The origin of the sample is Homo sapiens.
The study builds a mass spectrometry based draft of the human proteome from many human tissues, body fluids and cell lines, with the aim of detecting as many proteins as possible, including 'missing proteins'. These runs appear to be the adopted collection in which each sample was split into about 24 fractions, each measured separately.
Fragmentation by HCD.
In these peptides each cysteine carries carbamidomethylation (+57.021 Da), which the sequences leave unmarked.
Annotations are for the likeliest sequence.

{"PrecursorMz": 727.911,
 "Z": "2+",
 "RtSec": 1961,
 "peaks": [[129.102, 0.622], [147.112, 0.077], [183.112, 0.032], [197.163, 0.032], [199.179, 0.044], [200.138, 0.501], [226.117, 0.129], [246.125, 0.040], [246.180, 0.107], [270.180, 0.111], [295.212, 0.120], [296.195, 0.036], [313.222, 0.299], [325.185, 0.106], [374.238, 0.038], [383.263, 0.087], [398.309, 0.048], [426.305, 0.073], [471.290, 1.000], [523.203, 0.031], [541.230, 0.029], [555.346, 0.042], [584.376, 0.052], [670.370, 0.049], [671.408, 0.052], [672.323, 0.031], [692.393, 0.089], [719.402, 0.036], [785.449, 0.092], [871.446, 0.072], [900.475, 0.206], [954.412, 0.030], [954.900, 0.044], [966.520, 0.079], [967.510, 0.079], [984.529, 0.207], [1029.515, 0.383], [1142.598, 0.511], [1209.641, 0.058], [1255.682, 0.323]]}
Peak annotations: 129.102: y1-H2O, 147.112: y1, 183.112: b2-NH3, 200.138: b2, 226.117: internal-PQ, 246.180: y2, 295.212: b3-H2O, 296.195: b3-NH3, 313.222: b3, 325.185: internal-PQV, 374.238: y3, 398.309: a4, 426.305: b4, 471.290: y4, 555.346: b5, 584.376: y5, 670.370: b6, 671.408: y6, 692.393: y12++, 719.402: precursor-NH3++, 785.449: y7, 871.446: b8, 900.475: y8, 966.520: b9-H2O, 967.510: b9-NH3, 984.529: b9, 1029.515: y9, 1142.598: y10, 1209.641: b11, 1255.682: y11
Proposed peptides: {"AKILEDNSIPQVK": "99%"}
PTMs: none
Formula: C64H111N17O21
Calculated monoisotopic mass: 1453.8140 Da
Intensity explained: 92%
Backbone bonds with an ion: 12 of 12
Source protein: Pyruvate dehydrogenase E1 component subunit beta, mitochondrial (PDHB, P11177)
Position in protein: 335-347
Taxon: Homo sapiens
Residues whose order the peaks leave open: none